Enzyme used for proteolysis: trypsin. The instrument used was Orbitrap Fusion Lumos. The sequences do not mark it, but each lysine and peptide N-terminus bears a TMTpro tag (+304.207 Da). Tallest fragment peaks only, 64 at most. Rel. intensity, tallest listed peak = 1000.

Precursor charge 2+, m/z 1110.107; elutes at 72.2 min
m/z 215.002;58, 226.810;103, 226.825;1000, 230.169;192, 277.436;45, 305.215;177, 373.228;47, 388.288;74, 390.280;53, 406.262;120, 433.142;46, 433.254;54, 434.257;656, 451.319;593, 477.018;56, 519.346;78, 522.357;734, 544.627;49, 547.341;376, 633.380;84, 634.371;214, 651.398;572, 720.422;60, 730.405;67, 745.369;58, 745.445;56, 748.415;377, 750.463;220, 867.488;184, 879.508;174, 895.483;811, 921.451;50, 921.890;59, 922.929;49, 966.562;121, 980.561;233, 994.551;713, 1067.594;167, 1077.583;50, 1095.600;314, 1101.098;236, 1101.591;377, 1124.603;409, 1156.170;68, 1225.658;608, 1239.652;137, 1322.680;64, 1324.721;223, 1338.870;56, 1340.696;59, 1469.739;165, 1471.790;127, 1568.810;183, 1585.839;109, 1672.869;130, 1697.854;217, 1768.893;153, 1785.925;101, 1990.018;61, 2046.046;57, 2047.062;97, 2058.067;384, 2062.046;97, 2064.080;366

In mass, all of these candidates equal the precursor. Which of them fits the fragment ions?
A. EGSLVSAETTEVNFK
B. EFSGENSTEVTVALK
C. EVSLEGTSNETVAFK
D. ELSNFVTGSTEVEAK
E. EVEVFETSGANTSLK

Selected: D, ELSNFVTGSTEVEAK. Ion types: b and y; matched: 5 for A, 4 for B, 4 for C, 26 for D and 4 for E.

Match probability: 0.99
Annotation: 451.319: y1 | 522.357: y2 | 651.398: y3 | 750.463: y4 | 879.508: y5 | 980.561: y6 | 1067.594: y7 | 1124.603: y8 | 1225.658: y9 | 1324.721: y10 | 1471.790: y11 | 1585.839: y12 | 1672.869: y13 | 434.257: b1 | 547.341: b2 | 634.371: b3 | 748.415: b4 | 895.483: b5 | 994.551: b6 | 1095.600: b7 | 1239.652: b9 | 1340.696: b10 | 1469.739: b11 | 1568.810: b12 | 1697.854: b13 | 1768.893: b14 | 730.405: b4-H2O | 1077.583: b7-H2O | 1322.680: b10-H2O | 406.262: a1 | 519.346: a2 | 720.422: a4 | 867.488: a5 | 966.562: a6 | 1101.098: prec-H2O^2 | 1101.591: prec-NH3^2 | 305.215: whole tag